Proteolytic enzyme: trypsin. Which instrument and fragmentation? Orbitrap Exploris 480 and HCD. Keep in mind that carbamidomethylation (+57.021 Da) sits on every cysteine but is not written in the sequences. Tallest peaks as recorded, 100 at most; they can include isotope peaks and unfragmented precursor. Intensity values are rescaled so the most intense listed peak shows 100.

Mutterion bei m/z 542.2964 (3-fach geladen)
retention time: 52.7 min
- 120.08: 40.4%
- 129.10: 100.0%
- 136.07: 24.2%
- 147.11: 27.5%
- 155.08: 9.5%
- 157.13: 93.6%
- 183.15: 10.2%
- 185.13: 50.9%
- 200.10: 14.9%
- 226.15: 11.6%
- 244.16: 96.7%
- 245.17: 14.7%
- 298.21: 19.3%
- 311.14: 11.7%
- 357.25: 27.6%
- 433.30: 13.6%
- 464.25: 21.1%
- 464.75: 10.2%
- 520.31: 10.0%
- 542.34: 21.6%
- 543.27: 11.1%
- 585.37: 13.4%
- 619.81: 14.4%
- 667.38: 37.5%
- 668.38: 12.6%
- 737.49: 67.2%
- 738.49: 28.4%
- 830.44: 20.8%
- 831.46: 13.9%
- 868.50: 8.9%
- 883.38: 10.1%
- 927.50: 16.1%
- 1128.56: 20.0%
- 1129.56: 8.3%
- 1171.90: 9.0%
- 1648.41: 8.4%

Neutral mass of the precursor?
The m/z less the proton mass (1.00728), all multiplied by 3, is 1623.867 Da.

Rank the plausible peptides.
ALIAQGSGPYFYLPK
Assignment confidence: very high

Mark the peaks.
120.08 is imm F, 129.10 is y1-H2O, 136.07 is imm Y, 147.11 is y1, 155.08 is int(GP), 157.13 is a2, 185.13 is b2, 200.10 is int(AQ), 226.15 is y2-H2O, 244.16 is y2, 245.17 is y2 iso1, 298.21 is b3, 311.14 is int(YF), 357.25 is y3, 464.25 is y7++, 520.31 is y4, 619.81 is y11-H2O++, 667.38 is y5, 830.44 is y6, 927.50 is y7, 1128.56 is y10, 1129.56 is y10 iso1

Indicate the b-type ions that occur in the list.
b2 and b3.

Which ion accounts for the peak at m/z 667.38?
The signal at m/z 667.38 corresponds to y5, namely the last 5 residues (FYLPK), charge 1+.